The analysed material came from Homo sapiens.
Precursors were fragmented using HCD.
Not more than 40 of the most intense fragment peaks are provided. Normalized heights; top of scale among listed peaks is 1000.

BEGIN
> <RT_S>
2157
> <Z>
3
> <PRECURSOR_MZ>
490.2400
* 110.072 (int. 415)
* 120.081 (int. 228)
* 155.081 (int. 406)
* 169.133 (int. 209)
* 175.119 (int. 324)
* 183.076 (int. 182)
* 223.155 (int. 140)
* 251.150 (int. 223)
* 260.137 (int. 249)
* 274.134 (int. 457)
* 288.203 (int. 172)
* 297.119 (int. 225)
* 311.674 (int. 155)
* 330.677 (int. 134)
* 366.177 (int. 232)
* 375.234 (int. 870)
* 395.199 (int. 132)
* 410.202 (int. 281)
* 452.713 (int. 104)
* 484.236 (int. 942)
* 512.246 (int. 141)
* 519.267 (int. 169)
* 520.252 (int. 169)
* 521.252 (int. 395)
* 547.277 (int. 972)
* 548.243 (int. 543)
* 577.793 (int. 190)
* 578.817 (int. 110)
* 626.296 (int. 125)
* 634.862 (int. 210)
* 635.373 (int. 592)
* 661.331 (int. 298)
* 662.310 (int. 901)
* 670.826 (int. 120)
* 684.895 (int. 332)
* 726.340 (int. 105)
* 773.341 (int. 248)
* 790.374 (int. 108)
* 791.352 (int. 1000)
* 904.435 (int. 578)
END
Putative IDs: {"QADLHIEDGDSIR": "99%"}
PTMs: none
Error: +1.9 ppm
Bond coverage: 9 of 12
Protein's organism: Homo sapiens
Order taken from the database: A2-D3, D8-D10
Peak assignments: 110.07 -> immonium H | 175.12 -> y1 | 183.08 -> b2-NH3 | 223.16 -> int. LH-CO | 251.15 -> int. LH | 274.13 -> b5-H2O++ | 288.20 -> y2 | 297.12 -> b3-H2O | 330.68 -> b6-H2O++ | 366.18 -> int. DLH | 375.23 -> y3 | 395.20 -> b7-H2O++ | 410.20 -> b4-H2O | 484.24 -> p-H2O+++ | 512.25 -> y9-H2O++ | 521.25 -> y9++ | 548.24 -> b5-NH3 | 577.79 -> y10++ | 626.30 -> y11-H2O++ | 661.33 -> b6-NH3 | 662.31 -> y6 | 670.83 -> y12++ | 773.34 -> y7-H2O | 790.37 -> b7-NH3 | 791.35 -> y7 | 904.44 -> y8